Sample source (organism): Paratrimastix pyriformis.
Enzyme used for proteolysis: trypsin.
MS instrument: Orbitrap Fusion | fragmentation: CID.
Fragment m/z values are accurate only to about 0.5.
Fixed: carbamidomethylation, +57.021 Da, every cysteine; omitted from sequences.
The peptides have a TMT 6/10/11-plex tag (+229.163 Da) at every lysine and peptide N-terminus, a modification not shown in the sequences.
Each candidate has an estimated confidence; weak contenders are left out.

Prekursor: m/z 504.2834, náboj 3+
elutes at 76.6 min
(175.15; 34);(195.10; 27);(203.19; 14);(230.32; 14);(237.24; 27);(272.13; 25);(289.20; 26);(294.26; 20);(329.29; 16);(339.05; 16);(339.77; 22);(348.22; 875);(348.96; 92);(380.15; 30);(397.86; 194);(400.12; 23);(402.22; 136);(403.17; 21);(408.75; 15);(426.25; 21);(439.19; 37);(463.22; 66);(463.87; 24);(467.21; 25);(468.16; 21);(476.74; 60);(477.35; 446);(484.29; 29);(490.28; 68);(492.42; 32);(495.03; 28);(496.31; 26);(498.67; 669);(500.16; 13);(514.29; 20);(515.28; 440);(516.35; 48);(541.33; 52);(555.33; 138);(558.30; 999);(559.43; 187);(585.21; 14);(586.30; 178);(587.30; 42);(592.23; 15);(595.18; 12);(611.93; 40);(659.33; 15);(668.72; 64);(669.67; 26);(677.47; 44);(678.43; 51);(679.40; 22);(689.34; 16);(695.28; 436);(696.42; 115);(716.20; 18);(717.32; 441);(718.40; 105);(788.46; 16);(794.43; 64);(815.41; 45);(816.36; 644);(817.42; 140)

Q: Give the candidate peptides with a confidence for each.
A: VADAMVHGVINR (secure, 99%)

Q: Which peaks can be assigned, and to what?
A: 175.15 y1; 272.13 y2-17; 289.20 y2; 348.22 y6^2+; 397.86 y7^2+; 402.22 y3; 403.17 y3 isotope; 463.22 y8^2+; 477.35 b7^2+; 484.29 y4-17; 515.28 b3; 516.35 b3 isotope; 555.33 b9^2+; 558.30 y5; 559.43 y5 isotope; 586.30 b4; 587.30 b4 isotope; 611.93 b10^2+; 695.28 y6; 696.42 y6 isotope; 717.32 b5; 718.40 b5 isotope; 794.43 y7; 816.36 b6; 817.42 b6 isotope

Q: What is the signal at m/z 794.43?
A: The m/z 794.43 peak is y7, meaning the last 7 residues (VHGVINR), charge 1+.

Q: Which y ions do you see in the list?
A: y1, y2, y3, y5, y6, y7 and y8.